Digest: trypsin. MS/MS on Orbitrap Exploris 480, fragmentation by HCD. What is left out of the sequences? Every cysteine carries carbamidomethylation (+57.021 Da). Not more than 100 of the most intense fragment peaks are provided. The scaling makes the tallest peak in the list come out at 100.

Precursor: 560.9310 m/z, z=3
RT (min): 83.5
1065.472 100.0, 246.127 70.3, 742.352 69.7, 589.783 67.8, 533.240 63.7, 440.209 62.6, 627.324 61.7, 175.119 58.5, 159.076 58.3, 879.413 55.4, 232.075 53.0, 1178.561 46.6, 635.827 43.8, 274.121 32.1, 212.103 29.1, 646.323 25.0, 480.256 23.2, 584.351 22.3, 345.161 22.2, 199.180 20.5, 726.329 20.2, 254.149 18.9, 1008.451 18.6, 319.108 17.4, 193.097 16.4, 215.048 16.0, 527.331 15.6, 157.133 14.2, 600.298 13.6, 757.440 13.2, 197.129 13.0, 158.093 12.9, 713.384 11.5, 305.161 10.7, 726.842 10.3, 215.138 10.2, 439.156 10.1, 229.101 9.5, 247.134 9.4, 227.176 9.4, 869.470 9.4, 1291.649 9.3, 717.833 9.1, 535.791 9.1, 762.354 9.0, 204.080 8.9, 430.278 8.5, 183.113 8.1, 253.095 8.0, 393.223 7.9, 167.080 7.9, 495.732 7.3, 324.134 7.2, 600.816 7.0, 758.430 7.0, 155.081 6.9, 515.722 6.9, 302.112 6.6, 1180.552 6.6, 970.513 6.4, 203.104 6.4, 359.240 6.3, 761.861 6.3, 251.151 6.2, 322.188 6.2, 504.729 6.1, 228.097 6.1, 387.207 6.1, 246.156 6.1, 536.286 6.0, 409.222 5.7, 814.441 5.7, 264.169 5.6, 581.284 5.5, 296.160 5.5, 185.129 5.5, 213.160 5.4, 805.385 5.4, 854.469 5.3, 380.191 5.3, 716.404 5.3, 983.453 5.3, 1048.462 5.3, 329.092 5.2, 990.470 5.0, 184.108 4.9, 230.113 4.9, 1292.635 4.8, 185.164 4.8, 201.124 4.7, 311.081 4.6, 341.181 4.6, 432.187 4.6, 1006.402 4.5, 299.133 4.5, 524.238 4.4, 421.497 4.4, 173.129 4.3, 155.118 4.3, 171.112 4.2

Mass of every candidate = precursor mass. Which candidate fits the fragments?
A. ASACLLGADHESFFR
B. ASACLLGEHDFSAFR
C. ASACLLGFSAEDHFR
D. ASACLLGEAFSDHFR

Answer: B (ASACLLGEHDFSAFR). How many b and y ions match? 15 for A, 19 for B, 15 for C and 17 for D.

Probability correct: 0.99
Fragment annotation: 158.093 (y1-NH3), 159.076 (b2), 171.112 (int(LG)), 175.119 (y1), 199.180 (int(LL-CO)), 204.080 (int(AC-CO)), 212.103 (b3-H2O), 227.176 (int(LL)), 230.113 (b3), 232.075 (int(AC)), 246.127 (int(CL-CO)), 253.095 (int(HD)), 274.121 (int(CL)), 305.161 (y2-NH3), 319.108 (int(SAC)), 322.188 (y2), 345.161 (int(ACL)), 387.207 (int(CLL)), 393.223 (y3), 439.156 (int(GEHD)), 440.209 (y7²⁺), 480.256 (y4), 504.729 (y8²⁺), 524.238 (y9-H2O²⁺), 533.240 (y9²⁺), 589.783 (y10²⁺), 627.324 (y5), 646.323 (y11²⁺), 717.833 (y12-NH3²⁺), 742.352 (y6), 761.861 (y13²⁺), 879.413 (y7), 1008.451 (y8), 1065.472 (y9), 1178.561 (y10), 1291.649 (y11)